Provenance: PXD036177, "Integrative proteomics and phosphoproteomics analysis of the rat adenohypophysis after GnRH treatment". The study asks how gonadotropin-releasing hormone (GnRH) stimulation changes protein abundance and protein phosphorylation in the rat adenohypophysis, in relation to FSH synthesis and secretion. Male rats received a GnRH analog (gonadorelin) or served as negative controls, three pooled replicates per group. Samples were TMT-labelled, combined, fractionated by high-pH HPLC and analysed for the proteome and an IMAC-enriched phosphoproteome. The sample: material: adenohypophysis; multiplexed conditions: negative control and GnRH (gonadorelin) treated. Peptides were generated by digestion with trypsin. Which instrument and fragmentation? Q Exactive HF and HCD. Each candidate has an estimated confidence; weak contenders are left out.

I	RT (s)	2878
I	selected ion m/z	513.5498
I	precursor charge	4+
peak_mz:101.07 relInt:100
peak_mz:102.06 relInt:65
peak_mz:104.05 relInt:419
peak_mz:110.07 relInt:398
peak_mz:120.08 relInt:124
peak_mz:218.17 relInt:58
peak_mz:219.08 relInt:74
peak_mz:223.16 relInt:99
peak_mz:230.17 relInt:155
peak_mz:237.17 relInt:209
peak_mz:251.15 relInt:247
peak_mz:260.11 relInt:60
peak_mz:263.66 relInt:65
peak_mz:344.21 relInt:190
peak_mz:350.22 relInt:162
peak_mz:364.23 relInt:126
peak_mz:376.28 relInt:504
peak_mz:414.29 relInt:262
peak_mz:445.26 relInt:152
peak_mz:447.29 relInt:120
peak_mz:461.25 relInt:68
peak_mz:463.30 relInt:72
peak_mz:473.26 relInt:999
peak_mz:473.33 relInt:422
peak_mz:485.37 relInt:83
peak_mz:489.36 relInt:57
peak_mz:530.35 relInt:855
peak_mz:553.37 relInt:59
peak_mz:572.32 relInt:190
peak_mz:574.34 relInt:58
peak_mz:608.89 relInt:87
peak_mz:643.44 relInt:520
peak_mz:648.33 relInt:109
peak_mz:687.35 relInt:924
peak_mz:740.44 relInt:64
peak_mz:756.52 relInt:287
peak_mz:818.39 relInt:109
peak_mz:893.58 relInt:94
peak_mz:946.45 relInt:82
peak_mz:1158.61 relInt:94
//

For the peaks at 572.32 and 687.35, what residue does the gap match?
Gap: 115.03 | Match: aspartate (D) | Residue mass: 115.03

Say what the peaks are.
376.28 [y1 +K[TMT6plex]]; 473.33 [y2 +P]; 237.17 [y2²⁺]; 530.35 [y3 +G]; 643.44 [y4 +L]; 756.52 [y5 +L]; 893.58 [y6 +H]; 447.29 [y6²⁺]; 553.37 [y8²⁺ +VL]; 740.44 [y11²⁺ +DMQ]; 344.21 [b1 +[TMT6plex]-N]; 473.26 [b2 +E]; 572.32 [b3 +V]; 687.35 [b4 +D]; 818.39 [b5 +M]; 946.45 [b6 +Q]; 1158.61 [b8 +VL]; 648.33 [b9²⁺ +H]; 608.89 [y9-NH3²⁺]; 445.26 [a2]; 223.16 [internal LH-CO]; 251.15 [internal LH]; 260.11 [internal MQ]; 350.22 [internal VLH]; 364.23 [internal LHL]; 463.30 [internal VLHL]; 101.07 [imm(Q)]; 102.06 [imm(E)]; 104.05 [imm(M)]; 110.07 [imm(H)]; 230.17 [tag ion]

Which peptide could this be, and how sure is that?
[TMT6plex]-NEVDMQVLHLLGPK[TMT6plex], 99%

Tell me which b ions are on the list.
b1, b2, b3, b4, b5, b6, b8 and b9.

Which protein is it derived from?
Glutamine--tRNA ligase (Qars1, Q66H61), residues 167 to 180.

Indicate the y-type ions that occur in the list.
y1, y2, y3, y4, y5, y6, y8 and y11.

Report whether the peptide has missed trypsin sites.
No, none.